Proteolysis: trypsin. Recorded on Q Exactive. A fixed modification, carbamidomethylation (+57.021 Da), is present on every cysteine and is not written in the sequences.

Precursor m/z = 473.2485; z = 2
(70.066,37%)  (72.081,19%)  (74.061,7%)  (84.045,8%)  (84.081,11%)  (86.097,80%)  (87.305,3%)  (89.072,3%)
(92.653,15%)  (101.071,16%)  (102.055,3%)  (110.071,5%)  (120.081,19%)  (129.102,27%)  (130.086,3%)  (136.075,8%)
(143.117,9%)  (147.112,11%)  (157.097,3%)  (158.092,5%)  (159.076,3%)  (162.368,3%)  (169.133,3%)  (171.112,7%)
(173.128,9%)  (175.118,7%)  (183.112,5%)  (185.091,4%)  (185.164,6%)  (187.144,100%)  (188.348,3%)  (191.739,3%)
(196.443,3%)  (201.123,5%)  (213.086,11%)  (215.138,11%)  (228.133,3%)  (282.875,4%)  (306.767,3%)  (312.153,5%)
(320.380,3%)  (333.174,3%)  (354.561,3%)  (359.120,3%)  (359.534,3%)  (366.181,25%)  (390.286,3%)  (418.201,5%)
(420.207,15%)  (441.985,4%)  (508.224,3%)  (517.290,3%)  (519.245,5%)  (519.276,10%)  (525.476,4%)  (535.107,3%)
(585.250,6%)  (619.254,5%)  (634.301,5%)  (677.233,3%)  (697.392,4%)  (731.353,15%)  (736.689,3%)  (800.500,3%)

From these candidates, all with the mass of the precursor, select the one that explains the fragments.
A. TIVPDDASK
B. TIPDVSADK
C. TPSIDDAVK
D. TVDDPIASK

Answer: B
Tally of matched b and y ions: 5 for A, 8 for B, 1 for C and 2 for D.

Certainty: high
Fragment annotation: 70.066 is immonium P, 72.081 is immonium V, 74.061 is a1, 84.081 is immonium K-NH3, 86.097 is immonium L/I, 129.102 is y1-H2O, 130.086 is y1-NH3, 147.112 is y1, 159.076 is int. SA, 185.091 is int. PD-CO, 187.144 is a2, 213.086 is int. PD, 215.138 is b2, 312.153 is int. PDV, 333.174 is y3, 366.181 is y7^2, 420.207 is y4, 519.276 is y5, 585.250 is int. PDVSAD, 634.301 is y6, 731.353 is y7